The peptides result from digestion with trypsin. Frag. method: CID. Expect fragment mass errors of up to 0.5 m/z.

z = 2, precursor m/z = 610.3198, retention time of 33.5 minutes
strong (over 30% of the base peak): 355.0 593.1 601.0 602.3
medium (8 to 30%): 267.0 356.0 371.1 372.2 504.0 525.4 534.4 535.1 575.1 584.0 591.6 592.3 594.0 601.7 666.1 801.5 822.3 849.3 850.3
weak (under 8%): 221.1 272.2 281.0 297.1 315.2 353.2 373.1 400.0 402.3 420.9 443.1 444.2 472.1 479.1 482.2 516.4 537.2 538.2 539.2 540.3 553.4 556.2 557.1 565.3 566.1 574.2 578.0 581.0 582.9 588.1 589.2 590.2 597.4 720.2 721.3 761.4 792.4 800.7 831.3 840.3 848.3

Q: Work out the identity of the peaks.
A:
315.2 → y3 +PAK
372.2 → y4 +G
443.1 → y5 +A
720.2 → y7 +NY
849.3 → y8 +E
525.4 → y10^2 +TV
272.2 → b3 +GIT
371.1 → b4 +V
848.3 → b8
297.1 → y3-H2O
353.2 → b4-H2O
482.2 → b5-H2O
472.1 → a5
601.0 → precursor-H2O^2
602.3 → precursor-NH3^2
373.1 → y4+i
850.3 → y8+i

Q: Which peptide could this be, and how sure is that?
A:
1) GITVENYAGPAK 99%

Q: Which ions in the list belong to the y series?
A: y3, y4, y5, y7, y8 and y10.

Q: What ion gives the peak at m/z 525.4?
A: The m/z 525.4 peak is y10^2, meaning the last 10 residues (TVENYAGPAK), charge 2+.

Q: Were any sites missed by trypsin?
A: No missed sites.